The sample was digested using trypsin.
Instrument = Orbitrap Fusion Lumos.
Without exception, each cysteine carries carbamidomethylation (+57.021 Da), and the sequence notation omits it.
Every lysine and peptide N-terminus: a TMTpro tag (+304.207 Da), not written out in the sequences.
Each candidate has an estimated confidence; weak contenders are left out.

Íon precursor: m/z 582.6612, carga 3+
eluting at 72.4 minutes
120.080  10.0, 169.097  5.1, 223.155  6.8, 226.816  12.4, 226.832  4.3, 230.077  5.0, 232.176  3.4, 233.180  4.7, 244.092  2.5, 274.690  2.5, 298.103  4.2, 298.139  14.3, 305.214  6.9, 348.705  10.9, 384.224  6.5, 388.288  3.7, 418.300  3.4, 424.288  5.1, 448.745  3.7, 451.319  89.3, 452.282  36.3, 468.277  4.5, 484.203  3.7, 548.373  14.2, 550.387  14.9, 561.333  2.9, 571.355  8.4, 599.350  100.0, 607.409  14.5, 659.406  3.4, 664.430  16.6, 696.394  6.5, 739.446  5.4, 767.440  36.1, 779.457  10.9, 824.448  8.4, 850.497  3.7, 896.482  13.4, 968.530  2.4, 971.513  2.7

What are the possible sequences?
FFPAEAN(+0.98)GGVK [near certain]

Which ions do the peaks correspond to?
120.080 (imm(F)); 169.097 (internal PA); 230.077 (internal N(+0.98)GG); 244.092 (internal AN(+0.98)G); 298.139 (internal PAE); 305.214 (whole tag); 424.288 (a1); 451.319 (y1); 452.282 (b1); 484.203 (internal PAEAN(+0.98)); 550.387 (y2); 571.355 (a2); 599.350 (b2); 607.409 (y3); 664.430 (y4); 739.446 (a4); 767.440 (b4); 779.457 (y5); 850.497 (y6); 896.482 (b5)

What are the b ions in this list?
b1, b2, b4 and b5.